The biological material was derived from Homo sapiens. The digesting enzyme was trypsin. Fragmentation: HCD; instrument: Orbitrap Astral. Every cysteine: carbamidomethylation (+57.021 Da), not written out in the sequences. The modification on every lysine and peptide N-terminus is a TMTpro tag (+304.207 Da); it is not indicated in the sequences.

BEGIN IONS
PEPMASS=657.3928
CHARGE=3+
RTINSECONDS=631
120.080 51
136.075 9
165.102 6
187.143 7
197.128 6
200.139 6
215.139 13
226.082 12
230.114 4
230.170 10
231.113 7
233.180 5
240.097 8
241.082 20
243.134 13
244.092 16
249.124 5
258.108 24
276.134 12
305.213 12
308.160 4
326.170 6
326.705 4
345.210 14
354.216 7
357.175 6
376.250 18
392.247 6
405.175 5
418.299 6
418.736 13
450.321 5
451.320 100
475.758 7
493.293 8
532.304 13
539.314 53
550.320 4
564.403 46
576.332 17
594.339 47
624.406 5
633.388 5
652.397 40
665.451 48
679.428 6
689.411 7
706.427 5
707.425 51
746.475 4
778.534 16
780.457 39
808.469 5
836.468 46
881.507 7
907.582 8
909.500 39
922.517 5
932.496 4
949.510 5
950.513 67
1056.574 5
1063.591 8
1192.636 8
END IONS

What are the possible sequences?
STTIENIEITIK (confidence 99%)

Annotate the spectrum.
y1	451.320
y2	564.403
y3	665.451
y4	778.534
y5	907.582
b1	392.247
b2	493.293
b3	594.339
b4	707.425
b5	836.468
b6	950.513
b7	1063.591
b8	1192.636
b3-H2O	576.332
b4-H2O	689.411
b6-H2O	932.496
a4	679.428
a5	808.469
a6	922.517
TI-CO internal	187.143
TI-H2O internal	197.128
TI internal	215.139
EN-H2O internal	226.082
IE internal	243.134
EN internal	244.092
IEN internal	357.175
intact tag	305.213

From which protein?
Gamma-adducin (ADD3, Q9UEY8), residues 652 to 663.